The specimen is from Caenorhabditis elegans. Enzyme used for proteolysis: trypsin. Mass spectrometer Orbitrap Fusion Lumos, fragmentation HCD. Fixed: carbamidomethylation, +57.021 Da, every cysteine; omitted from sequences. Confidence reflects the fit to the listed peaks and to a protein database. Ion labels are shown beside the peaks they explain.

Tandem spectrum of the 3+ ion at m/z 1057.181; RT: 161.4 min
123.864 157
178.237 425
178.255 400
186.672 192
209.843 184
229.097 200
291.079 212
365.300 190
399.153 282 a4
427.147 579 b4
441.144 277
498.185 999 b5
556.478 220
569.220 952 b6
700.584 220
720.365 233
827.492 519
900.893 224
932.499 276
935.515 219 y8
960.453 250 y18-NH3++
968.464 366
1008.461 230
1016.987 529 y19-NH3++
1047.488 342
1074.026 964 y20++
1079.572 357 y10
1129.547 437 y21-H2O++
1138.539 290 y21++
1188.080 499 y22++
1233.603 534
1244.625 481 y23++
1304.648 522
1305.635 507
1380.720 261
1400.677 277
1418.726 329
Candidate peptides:
1) DN[Ammonia-loss]DVAAIIVEPIQAEGGDHYGSPAFFQGLR | 35%
2) something unlisted | 65%